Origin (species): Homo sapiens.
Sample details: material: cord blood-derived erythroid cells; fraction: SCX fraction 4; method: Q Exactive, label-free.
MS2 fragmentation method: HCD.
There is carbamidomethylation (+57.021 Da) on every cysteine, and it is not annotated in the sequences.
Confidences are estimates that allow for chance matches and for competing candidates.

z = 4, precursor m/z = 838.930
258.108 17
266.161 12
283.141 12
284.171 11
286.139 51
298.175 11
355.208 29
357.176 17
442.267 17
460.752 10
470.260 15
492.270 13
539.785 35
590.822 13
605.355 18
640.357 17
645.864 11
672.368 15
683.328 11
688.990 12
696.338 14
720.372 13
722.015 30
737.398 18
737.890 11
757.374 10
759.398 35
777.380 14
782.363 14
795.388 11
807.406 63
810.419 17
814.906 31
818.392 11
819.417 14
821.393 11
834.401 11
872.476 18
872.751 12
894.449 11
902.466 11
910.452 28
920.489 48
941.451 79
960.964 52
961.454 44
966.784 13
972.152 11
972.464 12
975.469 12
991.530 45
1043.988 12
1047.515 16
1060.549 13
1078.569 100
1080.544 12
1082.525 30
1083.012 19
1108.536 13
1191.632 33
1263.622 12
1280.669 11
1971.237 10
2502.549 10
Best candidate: [+43.0058]-GKKVADALTNAVAHVDDMPNALSALSDLHAHK (confidence 0.90)
Modified residues: carbamylation on the N-terminus
Monoisotopic mass: 3351.6994 Da
Share of listed intensity explained: 41%
Bonds covered: 11 of 31
Neutral mass: 3351.691 Da
Interpreted peaks:
internal-ADA: 258.108
y2-H2O: 266.161
internal-PNA: 283.141
y2: 284.171
internal-VAD: 286.139
y3: 355.208
internal-VADA: 357.176
y8++: 460.752
y4: 492.270
y10++: 539.785
y5: 605.355
y6: 720.372
y14++: 737.398
y7: 807.406
y8: 920.489
y9: 991.530
y10-H2O: 1060.549
y10: 1078.569
y11: 1191.632